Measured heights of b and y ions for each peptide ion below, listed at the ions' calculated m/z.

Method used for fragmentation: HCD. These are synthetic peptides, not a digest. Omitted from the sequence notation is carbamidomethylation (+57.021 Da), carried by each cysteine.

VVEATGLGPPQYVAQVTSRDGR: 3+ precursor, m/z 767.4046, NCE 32
815.918[100] "y15++"
900.971[73] "y17++"
787.408[67] "y14++"
951.495[47] "y18++"
1051.535[44] "y20++"
987.014[30] "y19++"
232.140[30] "y2+"
199.144[25] "b2+"
872.460[24] "y16++"
328.187[21] "b3+"
738.881[12] "y13++"
175.119[7] "y1+"
399.224[4] "b4+"
347.167[3] "y3+"

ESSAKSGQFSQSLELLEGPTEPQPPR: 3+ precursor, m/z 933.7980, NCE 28
978.500[100] "y9+"
921.479[63] "y8+"
1107.543[61] "y10+"
594.336[44] "y5+"
369.224[27] "y3+"
733.842[25] "b14++"
1220.627[23] "y11+"
461.243[16] "y8++"
790.384[14] "b15++"
824.426[9] "y7+"
1466.676[8] "b14+"
723.378[8] "y6+"
489.754[8] "y9++"
669.320[7] "b13++"
1333.711[7] "y12+"
1137.517[6] "b11+"
1224.549[5] "b12+"
612.778[5] "b12++"
272.172[5] "y2+"
846.926[4] "b16++"
1337.633[4] "b13+"
610.817[4] "y11++"
1579.760[4] "b15+"
554.275[4] "y10++"
1462.754[4] "y13+"
297.672[4] "y5++"
175.119[4] "y1+"
1009.458[3] "b10+"
775.358[3] "b8+"
569.262[3] "b11++"
503.246[2] "b5+"

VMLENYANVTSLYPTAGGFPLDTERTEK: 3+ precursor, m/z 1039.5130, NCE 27
809.907[100] "y15++"
1184.095[86] "y22++"
1042.021[77] "y19++"
1618.807[55] "y15+"
231.116[51] "b2+"
1148.576[48] "y21++"
1322.648[42] "y24++"
1088.558[39] "y9+"
891.439[37] "y16++"
991.497[34] "y18++"
991.505[34] "y8+"
1387.169[34] "y25++"
1265.627[30] "y23++"
1091.555[24] "y20++"
1349.670[21] "y12+"
344.200[17] "b3+"
1034.498[15] "b9+"
763.394[14] "y6+"
544.783[12] "y9++"
675.338[12] "y12++"
750.349[12] "b6+"
473.243[9] "b4+"
947.981[7] "y17++"
587.286[6] "b5+"
821.386[6] "b7+"
878.421[5] "y7+"
710.857[5] "y13++"

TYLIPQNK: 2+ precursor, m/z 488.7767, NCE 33
486.267[100] "y4+"
265.118[46] "b2+"
712.435[19] "y6+"
378.202[18] "b3+"
599.351[17] "y5+"
261.156[13] "y2+"
147.113[11] "y1+"
389.214[4] "y3+"
875.499[1] "y7+"
243.637[1] "y4++"

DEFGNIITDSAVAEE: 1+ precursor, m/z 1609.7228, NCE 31
676.294[100] "b6+"
563.210[34] "b5+"
789.378[19] "b7+"
392.145[13] "b3+"
245.077[12] "b2+"
1092.484[10] "b10+"
890.425[9] "b8+"
449.167[7] "b4+"
447.209[5] "y4+"
1262.590[4] "b12+"
1005.452[3] "b9+"

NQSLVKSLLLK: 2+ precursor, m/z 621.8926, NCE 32
1000.677[100] "y9+"
243.109[73] "b2+"
800.560[47] "y7+"
147.113[42] "y1+"
701.492[40] "y6+"
260.197[37] "y2+"
573.397[34] "y5+"
913.644[29] "y8+"
500.842[25] "y9++"
330.141[19] "b3+"
983.588[16] "b9+"
564.871[13] "y10++"
542.293[13] "b5+"
373.281[10] "y3+"
870.504[10] "b8+"
443.225[9] "b4+"
1096.672[6] "b10+"
486.365[5] "y4+"
757.420[5] "b7+"
1128.735[1] "y10+"
457.326[1] "y8++"

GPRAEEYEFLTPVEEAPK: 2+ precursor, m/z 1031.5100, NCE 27
244.166[100] "y2+"
769.409[48] "y7+"
1293.611[46] "b11+"
1818.854[32] "b16+"
315.203[25] "y3+"
1192.563[23] "b10+"
444.245[16] "y4+"
870.457[15] "y8+"
909.931[12] "b16++"
932.411[12] "b8+"
573.288[11] "y5+"
640.305[11] "b6+"
1747.817[11] "b15+"
1079.479[10] "b9+"
1130.609[9] "y10+"
1618.775[7] "b14+"
647.309[6] "b11++"
1489.732[6] "b13+"
954.473[6] "y16++"
874.412[6] "b15++"
147.113[6] "y1+"
511.262[6] "b5+"
803.368[5] "b7+"
983.541[5] "y9+"
809.891[4] "b14++"
1422.715[4] "y12+"
1259.652[3] "y11+"
311.183[3] "b3+"
958.457[3] "b17++"
745.370[2] "b13++"

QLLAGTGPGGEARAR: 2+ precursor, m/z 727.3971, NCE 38
242.150[100] "b2+"
175.119[46] "y1+"
1099.560[44] "y12+"
813.433[41] "y8+"
663.368[35] "y14++"
550.284[32] "y12++"
870.454[31] "y9+"
1212.644[27] "y13+"
606.826[27] "y13++"
473.294[26] "y4+"
435.731[25] "y9++"
355.234[24] "b3+"
486.254[21] "y10++"

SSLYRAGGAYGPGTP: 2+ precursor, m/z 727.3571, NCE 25
669.826[100] "b14++"
1083.522[57] "b11+"
1026.500[49] "b10+"
116.071[42] "y1+"
1338.644[26] "b14+"
619.302[24] "b13++"
863.437[22] "b9+"
371.193[22] "y4+"
428.214[15] "y5+"
607.320[10] "b5+"
217.118[10] "y2+"
1237.596[7] "b13+"
542.265[7] "b11++"
678.357[6] "b6+"
591.277[6] "y6+"
590.791[5] "b12++"
735.378[5] "b7+"
792.400[4] "b8+"
288.155[3] "b3+"
1003.496[2] "y11+"
1166.559[2] "y12+"
847.394[2] "y10+"
175.071[2] "b2+"
513.754[2] "b10++"
451.219[1] "b4+"
776.357[1] "y9+"
583.783[1] "y12++"
662.314[1] "y7+"
719.336[1] "y8+"
432.222[1] "b9++"